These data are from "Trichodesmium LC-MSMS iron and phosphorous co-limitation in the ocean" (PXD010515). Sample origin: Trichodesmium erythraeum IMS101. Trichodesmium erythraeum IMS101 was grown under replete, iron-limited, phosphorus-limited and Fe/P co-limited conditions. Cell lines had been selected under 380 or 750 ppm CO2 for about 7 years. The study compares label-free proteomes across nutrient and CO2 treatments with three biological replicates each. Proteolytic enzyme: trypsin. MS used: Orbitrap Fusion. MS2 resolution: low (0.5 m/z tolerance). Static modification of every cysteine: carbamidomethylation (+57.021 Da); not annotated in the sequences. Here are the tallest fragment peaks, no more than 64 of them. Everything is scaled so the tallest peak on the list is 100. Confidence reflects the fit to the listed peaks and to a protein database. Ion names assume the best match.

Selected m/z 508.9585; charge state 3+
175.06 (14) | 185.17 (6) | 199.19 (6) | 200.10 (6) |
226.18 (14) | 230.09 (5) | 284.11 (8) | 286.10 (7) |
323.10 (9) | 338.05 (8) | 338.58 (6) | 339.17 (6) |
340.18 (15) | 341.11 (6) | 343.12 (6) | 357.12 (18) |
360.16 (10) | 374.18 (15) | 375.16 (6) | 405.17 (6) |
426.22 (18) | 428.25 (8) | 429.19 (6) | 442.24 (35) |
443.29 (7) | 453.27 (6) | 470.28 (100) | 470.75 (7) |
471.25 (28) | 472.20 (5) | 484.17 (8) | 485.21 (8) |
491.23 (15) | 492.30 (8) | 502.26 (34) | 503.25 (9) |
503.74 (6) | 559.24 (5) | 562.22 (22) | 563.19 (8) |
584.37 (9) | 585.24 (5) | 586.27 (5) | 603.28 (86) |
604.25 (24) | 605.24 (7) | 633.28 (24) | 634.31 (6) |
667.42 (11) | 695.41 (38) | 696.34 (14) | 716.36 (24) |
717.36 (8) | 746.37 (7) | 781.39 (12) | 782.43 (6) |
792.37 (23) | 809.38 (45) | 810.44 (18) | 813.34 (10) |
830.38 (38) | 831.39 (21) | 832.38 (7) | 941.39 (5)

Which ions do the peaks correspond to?
y_1 +R: 175.06
y_3 +AQ: 374.18
y_4 +Q: 502.26
y_5 +T: 603.28
y_6 +L: 716.36
y_7 +N: 830.38
b_4: 470.28
b_5++ +P: 284.11
b_6 +Q: 695.41
b_7 +N: 809.38
b_7++: 405.17
y_2-NH3: 286.10
y_4-H2O: 484.17
y_4-NH3: 485.21
y_5-NH3: 586.27
y_7-NH3: 813.34
b_3-NH3: 340.18
b_7-NH3: 792.37
a_4: 442.24
b_3 or y_3-NH3: 357.12
y_4 isotope: 503.25
y_5 isotope: 604.25
b_6 isotope: 696.34
y_6 isotope: 717.36
b_7 isotope: 810.44
y_7 isotope: 831.39

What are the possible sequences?
RVTLPQNLTQAQR
Match confidence: confident, 99%